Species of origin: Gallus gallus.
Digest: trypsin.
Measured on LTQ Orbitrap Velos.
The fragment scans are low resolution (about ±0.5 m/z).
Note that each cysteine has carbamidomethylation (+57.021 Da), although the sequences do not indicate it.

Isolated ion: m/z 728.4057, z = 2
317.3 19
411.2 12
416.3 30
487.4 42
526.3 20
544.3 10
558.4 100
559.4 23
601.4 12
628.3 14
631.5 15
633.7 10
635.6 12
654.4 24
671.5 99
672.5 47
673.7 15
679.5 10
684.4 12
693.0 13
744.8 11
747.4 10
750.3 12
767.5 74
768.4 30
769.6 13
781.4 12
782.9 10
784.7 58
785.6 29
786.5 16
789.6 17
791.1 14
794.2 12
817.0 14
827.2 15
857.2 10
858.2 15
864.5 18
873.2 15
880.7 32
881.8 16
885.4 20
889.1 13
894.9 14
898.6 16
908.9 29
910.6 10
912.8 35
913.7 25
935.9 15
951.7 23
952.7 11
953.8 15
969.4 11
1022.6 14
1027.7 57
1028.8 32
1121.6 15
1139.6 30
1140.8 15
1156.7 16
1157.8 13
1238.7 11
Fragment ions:
mz,ion
317.3,y(3)
411.2,b(4)-H2O
416.3,y(4)
487.4,y(5)
526.3,b(5)-H2O
544.3,b(5)
558.4,y(6)
559.4,y(6) isotope
635.6,y(12)^2
654.4,b(6)-H2O
671.5,y(7)
767.5,b(7)-H2O or y(8)-NH3
784.7,y(8)
898.6,b(8)
912.8,y(9)
913.7,y(9) isotope
969.4,b(9)
1022.6,b(10)-H2O
1027.7,y(10)
1028.8,y(10) isotope
1121.6,b(11)-H2O
1139.6,b(11)
1156.7,y(11)
1157.8,y(11) isotope
1238.7,b(12)
Best hit: EGLEDQLLAAVVAK
Reliability: 0.99
Other contenders: n/a
Precursor error: -0.8 ppm | Explained intensity: 56% | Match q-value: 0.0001 | Organism: Gallus gallus | Neutral mass: 1454.797 Da | Order not fixed by the main ion series: E1-G2, A13-K14